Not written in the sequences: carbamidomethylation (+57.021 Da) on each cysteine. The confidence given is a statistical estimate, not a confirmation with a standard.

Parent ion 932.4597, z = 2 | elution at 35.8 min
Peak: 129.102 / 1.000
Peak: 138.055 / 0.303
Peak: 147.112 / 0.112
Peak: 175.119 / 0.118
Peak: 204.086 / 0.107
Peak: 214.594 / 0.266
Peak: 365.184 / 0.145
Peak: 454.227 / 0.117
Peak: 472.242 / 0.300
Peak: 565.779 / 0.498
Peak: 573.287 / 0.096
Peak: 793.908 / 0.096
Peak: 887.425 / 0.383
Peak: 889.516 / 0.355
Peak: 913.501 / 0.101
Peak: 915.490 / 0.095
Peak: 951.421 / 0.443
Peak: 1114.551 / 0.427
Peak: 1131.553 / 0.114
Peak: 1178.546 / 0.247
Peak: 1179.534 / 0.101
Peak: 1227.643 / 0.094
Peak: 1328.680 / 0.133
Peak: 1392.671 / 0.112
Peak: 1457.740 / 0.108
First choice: DVKETINISNEQQM(+15.99)AK
Estimated confidence: high, 90%
Theoretical neutral mass: 1862.9044 Da | Mass error: +0.2 ppm | Bond coverage: 6 of 15 | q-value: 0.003 | Source protein: F-actin-capping protein subunit alpha (DPMN_121042, A0A9D4GM09) | Location: 210-225 | Protein's organism: Dreissena polymorpha | Order not fixed by the main ion series: D1-E4, N7-I8, S9-Q13, M14-A15
Peak assignments:
129.102,y1-H2O
147.112,y1
365.184,y3
454.227,b4-H2O
472.242,b4
573.287,b5
887.425,y8-CH4SO
913.501,b8
951.421,y8
1114.551,y10-CH4SO
1178.546,y10
1328.680,y12-CH4SO
1392.671,y12

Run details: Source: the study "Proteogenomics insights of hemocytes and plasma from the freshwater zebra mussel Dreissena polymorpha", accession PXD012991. The sample originates from Dreissena polymorpha. Digestion of the proteins employed trypsin. The mass spectrometer was Q Exactive.